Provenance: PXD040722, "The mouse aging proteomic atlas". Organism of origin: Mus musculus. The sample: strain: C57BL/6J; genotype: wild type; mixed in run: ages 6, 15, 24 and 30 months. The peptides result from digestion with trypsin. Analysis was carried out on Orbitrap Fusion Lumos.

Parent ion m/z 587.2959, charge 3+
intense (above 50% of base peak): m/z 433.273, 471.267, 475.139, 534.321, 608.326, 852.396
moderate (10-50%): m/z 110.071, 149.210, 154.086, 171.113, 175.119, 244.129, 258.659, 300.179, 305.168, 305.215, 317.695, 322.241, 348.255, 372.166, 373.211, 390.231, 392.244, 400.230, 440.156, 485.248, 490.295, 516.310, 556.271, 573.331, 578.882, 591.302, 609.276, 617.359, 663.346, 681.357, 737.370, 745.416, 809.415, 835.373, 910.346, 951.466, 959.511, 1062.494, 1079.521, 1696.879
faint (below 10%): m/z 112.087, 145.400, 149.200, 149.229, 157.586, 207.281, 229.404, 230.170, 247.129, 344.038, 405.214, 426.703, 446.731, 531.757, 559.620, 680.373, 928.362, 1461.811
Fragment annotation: 244.129 y2, 400.230 y3, 471.267 y4, 608.326 y5, 737.370 y6, 852.396 y7, 426.703 y7^2, 951.466 y8, 1079.521 y9, 433.273 b1, 534.321 b2, 681.357 b3, 809.415 b4, 591.302 y5-NH3, 835.373 y7-NH3, 1062.494 y9-NH3, 531.757 y9-NH3^2, 516.310 b2-H2O, 617.359 b3-CH4SO, 663.346 b3-H2O, 745.416 b4-CH4SO, 959.511 b6-CH4SO, 110.071 immonium H, 112.087 immonium R-NH3, 305.215 intact tag
Top hit: (tmtpro)-QTM(ox)QVDEHARPQ (confidence 99%)
Modifications: a TMTpro tag on the N-terminus and oxidation on M3
Molecular formula: C66[13C]7H119N21[15N]2O25S
Monoisotopic mass: 1758.8644 Da
Explained intensity: 54%
Cleavages seen: 10 of 11
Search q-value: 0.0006
From protein: 3-ketoacyl-CoA thiolase, mitochondrial (Acaa2, Q8BWT1)
Protein positions: 215-226
Taxon: Mus musculus
Measured neutral mass: 1758.866 Da
Peptide ends: one end was not made by the enzyme
Residues whose order the peaks leave open: P11-Q12